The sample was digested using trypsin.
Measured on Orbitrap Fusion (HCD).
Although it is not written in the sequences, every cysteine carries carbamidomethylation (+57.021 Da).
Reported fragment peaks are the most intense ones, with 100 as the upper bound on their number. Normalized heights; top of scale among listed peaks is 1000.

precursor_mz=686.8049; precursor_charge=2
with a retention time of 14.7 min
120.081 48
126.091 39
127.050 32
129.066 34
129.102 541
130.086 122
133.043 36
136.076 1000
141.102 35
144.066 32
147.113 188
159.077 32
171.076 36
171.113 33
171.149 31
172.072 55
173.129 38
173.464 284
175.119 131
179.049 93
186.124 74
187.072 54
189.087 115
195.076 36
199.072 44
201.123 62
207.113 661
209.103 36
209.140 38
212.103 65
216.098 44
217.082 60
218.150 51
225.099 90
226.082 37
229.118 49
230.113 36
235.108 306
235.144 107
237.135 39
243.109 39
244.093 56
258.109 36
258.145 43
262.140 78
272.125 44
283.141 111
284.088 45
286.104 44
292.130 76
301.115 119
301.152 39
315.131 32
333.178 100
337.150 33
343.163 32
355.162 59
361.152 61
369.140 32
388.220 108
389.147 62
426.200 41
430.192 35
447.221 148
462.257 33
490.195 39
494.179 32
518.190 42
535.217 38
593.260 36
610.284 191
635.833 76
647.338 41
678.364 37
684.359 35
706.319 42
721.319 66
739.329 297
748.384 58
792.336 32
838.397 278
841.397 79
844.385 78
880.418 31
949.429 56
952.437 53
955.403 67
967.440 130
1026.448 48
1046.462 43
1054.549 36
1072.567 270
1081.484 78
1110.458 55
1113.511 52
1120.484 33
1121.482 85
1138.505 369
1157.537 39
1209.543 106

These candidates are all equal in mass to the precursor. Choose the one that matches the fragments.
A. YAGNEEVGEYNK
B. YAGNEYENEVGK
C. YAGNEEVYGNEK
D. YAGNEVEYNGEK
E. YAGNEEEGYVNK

D.

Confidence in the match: 99%
Fragment matches: immonium Y at 136.076 | a2 at 207.113 | y1-H2O at 129.102 | y10 at 1138.505 | b2 at 235.108 | y6 at 739.329 | y7 at 838.397 | y5 at 610.284 | y1 at 147.113 | y4 at 447.221 | y8 at 967.440 | y1-NH3 at 130.086 | int GNE at 301.115 | y11 at 1209.543 | y3 at 333.178 | y10-NH3 at 1121.482 | y9 at 1081.484 | b3 at 292.130 | y6-H2O at 721.319 | b4-NH3 at 389.147 | int EV-CO at 201.123 | y8-H2O at 949.429 | int NE at 244.093 | int GN at 172.072 | int GE at 187.072 | int EV at 229.118 | int NE-CO at 216.098 | y2-H2O at 258.145 | b5-NH3 at 518.190 | int AGN at 243.109 | b5 at 535.217 | int NE-H2O at 226.082 | y5-NH3 at 593.260 | y4-NH3 at 430.192 | int AG at 129.066 | y10-H2O at 1120.484 | int GE-CO at 159.077 | int NEV at 343.163